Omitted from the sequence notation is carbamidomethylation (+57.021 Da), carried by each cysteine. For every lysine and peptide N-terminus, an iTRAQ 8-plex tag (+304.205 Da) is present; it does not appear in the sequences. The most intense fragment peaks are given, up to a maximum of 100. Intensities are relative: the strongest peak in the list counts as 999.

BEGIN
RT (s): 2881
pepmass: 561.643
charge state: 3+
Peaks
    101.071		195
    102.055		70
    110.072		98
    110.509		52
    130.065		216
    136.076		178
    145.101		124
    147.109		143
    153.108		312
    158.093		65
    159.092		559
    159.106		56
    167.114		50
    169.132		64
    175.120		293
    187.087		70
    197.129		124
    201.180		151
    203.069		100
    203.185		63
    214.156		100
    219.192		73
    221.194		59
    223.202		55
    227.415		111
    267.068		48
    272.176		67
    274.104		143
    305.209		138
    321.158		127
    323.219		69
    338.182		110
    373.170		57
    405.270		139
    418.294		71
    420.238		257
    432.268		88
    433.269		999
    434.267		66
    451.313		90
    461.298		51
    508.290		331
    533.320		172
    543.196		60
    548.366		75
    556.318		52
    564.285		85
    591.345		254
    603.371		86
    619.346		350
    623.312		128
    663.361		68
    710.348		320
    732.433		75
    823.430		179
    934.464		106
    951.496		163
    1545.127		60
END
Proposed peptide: QWIQISDAVYR
Reliability: 0.99
Mods: only the fixed ones
Formula: C70[13C]7H119N20[15N]O21
Calculated mass: 1681.9095 Da
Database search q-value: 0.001
What each peak is: imm Q = 101.071, imm Y = 136.076, y1-NH3 = 158.093, imm W = 159.092, y1 = 175.120, int. SDA = 274.104, y2-NH3 = 321.158, y2 = 338.182, int. SDAV = 373.170, a1 = 405.270, b1 = 433.269, y4 = 508.290, a2 = 591.345, b2 = 619.346, y5 = 623.312, y6 = 710.348, b3 = 732.433, y7 = 823.430, y8-NH3 = 934.464, y8 = 951.496

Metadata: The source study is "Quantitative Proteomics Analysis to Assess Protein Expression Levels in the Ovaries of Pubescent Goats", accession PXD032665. The sample was sourced from Capra hircus. Experimental condition: strain: Anhui white goat; material: ovary; itraq mix: prepubertal and pubertal ovaries. Digest: trypsin. Which instrument? Q Exactive HF.